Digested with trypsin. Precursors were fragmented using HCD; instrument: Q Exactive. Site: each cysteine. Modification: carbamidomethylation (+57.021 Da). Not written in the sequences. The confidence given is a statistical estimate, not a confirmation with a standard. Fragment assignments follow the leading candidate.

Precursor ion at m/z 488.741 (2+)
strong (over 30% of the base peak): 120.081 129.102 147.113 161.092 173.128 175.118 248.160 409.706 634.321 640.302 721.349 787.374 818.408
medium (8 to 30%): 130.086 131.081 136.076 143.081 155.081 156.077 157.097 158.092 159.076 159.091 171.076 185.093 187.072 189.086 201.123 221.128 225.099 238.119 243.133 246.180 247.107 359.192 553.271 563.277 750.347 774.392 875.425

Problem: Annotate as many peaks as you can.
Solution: 147.113 = y1 +K; 248.160 = y2 +T; 563.277 = y4 +WE; 634.321 = y5 +A; 721.349 = y6 +S; 818.408 = y7 +P; 409.706 = y7^2; 875.425 = y8 +G; 159.076 = b2 +TG; 129.102 = y1-H2O; 130.086 = y1-NH3; 359.192 = y3-H2O; 238.119 = b3-H2O; 131.081 = a2; 155.081 = GP internal; 157.097 = PS-CO internal; 185.093 = PS internal; 159.091 = imm. W

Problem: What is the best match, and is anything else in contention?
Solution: TGPSAWETK [99%]